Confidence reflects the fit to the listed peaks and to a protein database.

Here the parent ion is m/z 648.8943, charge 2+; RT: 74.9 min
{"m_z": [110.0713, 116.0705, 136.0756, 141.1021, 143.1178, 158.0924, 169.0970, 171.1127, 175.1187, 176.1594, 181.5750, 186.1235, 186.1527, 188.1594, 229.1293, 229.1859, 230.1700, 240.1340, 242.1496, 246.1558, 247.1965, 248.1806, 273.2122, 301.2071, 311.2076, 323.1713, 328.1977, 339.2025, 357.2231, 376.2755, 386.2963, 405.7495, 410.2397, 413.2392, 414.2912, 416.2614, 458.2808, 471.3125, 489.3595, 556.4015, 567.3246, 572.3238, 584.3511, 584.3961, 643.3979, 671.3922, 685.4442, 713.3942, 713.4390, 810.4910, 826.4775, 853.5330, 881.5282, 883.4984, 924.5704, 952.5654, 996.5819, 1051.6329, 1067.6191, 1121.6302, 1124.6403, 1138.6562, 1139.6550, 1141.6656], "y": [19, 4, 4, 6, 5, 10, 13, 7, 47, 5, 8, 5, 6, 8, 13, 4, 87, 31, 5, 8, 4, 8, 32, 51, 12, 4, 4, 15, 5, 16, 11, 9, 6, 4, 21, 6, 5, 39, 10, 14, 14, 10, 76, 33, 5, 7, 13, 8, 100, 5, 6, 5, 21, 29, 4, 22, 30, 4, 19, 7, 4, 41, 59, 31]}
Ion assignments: y1+ = 175.1187; y2+ = 246.1558; y4+ = 416.2614; y6+ = 584.3511; y7+ = 713.3942; y8+ = 826.4775; y9+ = 883.4984; y10+ = 996.5819; b1+ = 301.2071; b2+ = 414.2912; b3+ = 471.3125; b4+ = 584.3961; b5+ = 713.4390; b6+ = 810.4910; b7+ = 881.5282; b8+ = 952.5654; b9+ = 1051.6329; y1-NH3+ = 158.0924; y2-NH3+ = 229.1293; y3-NH3+ = 328.1977; y6-NH3+ = 567.3246; a1+ = 273.2122; a2+ = 386.2963; a4+ = 556.4015; a5+ = 685.4442; a7+ = 853.5330; a8+ = 924.5704; internal-PA-CO = 141.1021; internal-LG-CO = 143.1178; internal-PA = 169.0970; internal-LG = 171.1127; internal-PAA = 240.1340; internal-AAV = 242.1496; internal-PAAV = 339.2025; internal-PAAVA = 410.2397; internal-LGLE = 413.2392; intact tag = 230.1700
Candidate: [TMT6plex]-ALGLEPAAVAR (confidence 0.99)
Mods: a TMT 6/10/11-plex tag on the N-terminus; Error: -1.8 ppm; Protein: Immunity-related GTPase family Q protein (Irgq, Q8VIM9); Position in protein: 479-489; Organism: Mus musculus

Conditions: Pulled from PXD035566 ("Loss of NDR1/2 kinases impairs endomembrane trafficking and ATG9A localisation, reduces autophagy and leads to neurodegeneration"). Source organism: Mus musculus. The sample: strain: C57BL/6J background; material: hippocampus; time: postnatal day 20; extract: total proteome (phospho-enrichment flow-through), high-pH reversed-phase fraction; tmt mix: 5 control and 5 Ndr1/2 double knockout hippocampi; fraction: high-pH fraction 4. Proteolysis: trypsin. Spectra from Orbitrap Eclipse, fragmentation method HCD.